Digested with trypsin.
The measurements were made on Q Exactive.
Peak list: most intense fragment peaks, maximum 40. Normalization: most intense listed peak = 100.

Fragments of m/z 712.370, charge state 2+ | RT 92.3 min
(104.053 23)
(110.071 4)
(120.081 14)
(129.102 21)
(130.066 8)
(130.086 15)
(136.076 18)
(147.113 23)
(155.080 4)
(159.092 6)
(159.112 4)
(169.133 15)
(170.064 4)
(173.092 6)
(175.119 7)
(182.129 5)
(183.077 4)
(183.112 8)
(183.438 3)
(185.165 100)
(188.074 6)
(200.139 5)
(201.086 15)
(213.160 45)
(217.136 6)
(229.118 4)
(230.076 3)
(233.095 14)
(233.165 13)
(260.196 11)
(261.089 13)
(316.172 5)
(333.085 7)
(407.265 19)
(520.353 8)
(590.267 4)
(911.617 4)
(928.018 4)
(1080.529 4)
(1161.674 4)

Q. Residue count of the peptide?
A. Its length is 12 residues.

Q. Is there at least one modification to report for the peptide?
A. Modifications to report: none.

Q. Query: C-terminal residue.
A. K = lysine.

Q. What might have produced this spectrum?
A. VLMENDCVIFIK
Conf.: secure

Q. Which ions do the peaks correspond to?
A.
185.17,a2
213.16,b2
147.11,y1
104.05,immonium M
129.10,y1-H2O
407.27,y3
130.09,y1-NH3
233.10,internal ME-CO
120.08,immonium F
261.09,internal ME
260.20,y2
520.35,y4
333.09,internal NDC
1080.53,y9
230.08,internal ND

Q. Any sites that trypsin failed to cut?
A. Missed sites: 0.

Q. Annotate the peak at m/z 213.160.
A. The peak at m/z 213.160 is assigned to b2, which represents the first 2 residues (VL), charge 1+.

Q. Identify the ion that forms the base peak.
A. The m/z 185.165 peak is a2, meaning the first 2 residues (VL), charge 1+, minus CO.